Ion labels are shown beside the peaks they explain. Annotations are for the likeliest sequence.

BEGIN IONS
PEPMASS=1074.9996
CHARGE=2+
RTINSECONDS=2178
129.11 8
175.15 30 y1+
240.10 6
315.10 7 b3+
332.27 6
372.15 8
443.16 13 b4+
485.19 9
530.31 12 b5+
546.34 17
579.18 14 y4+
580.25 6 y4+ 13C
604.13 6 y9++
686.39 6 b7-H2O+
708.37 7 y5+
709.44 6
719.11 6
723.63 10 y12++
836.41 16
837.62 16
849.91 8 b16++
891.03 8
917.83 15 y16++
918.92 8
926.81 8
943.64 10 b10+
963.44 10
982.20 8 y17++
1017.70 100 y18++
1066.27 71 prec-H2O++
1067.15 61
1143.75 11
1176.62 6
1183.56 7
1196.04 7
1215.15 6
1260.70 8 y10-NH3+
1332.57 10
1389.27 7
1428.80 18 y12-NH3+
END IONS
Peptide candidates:
1. DAQQSSSPAADNLREQFER (near certain)
Theoretical neutral mass: 2147.9832 Da
Precursor error: +0.7 ppm
Bond coverage: 11 of 18
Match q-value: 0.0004
Protein match: Ubiquitin conjugation factor E4 A (UBE4A, Q14139)
Taxon: Homo sapiens
Observed mass: 2147.985 Da
Order not fixed by the main ion series: P8-A10, D11-R14, F17-E18

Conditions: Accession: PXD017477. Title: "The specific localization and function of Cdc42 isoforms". The specimen is from Homo sapiens. GFP-Trap pull-down from transfected HEK cell lysates, on-bead trypsin/LysC digestion, C18 StageTip desalting; nanoLC C18 50 cm, 100 min gradient, Orbitrap Fusion with HCD and ion-trap MS/MS; Sequest HT/Proteome Discoverer search results (.msf). Sample conditions: strain: HEK; material: cell lysate; extract: GFP-Trap immunoprecipitation, on-bead trypsin/LysC digest; time: 2 days after transfection. Digestion of the proteins employed trypsin. Fragmentation: HCD; instrument: Orbitrap Fusion. MS2 resolution: low (0.5 m/z tolerance).